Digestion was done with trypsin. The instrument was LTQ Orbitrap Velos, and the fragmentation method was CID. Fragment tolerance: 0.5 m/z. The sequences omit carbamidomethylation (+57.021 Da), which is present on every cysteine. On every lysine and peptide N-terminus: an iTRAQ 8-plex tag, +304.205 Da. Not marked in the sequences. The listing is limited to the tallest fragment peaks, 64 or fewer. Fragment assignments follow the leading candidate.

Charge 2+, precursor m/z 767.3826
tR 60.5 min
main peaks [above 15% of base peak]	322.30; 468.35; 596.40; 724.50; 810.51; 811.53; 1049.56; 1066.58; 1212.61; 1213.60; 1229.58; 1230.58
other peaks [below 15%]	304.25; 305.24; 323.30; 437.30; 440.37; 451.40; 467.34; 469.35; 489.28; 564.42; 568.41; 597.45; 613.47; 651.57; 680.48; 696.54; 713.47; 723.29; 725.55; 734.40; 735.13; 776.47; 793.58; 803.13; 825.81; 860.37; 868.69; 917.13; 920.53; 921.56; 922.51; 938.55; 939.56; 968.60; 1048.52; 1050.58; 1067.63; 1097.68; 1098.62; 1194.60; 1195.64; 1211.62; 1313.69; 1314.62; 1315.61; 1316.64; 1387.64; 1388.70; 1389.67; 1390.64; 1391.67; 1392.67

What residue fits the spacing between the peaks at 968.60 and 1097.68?
The residue matching the gap of 129.08 is glutamate (E), residue mass 129.04.

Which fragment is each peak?
1212.61: b7+
322.30: y2+
1213.60: b7+ isotope
724.50: b3+
810.51: y6+
468.35: b1+
1066.58: y8+
596.40: b2+
811.53: y6+ isotope
1049.56: y8-NH3+
921.56: y7-NH3+
1067.63: y8+ isotope
725.55: b3+ isotope
305.24: y2-NH3+
938.55: y7+
1097.68: b6+
440.37: a1+
920.53: y7-H2O+
437.30: y3+
1048.52: y8-H2O+
1195.64: b7-NH3+
696.54: a3+
1050.58: y8-NH3+ isotope
597.45: b2+ isotope
1098.62: b6+ isotope
922.51: y7-NH3+ isotope
939.56: y7+ isotope
968.60: b5+
469.35: b1+ isotope
568.41: a2+
1194.60: b7-H2O+
713.47: y5+
304.25: y2-H2O+

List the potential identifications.
1. YQQPFEDFR (confidence 0.99)

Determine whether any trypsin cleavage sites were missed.
Zero missed sites.

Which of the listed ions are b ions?
b1, b2, b3, b5, b6 and b7.

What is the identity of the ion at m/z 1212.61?
The signal at m/z 1212.61 is annotated b7+: the first 7 residues (YQQPFED), charge 1+.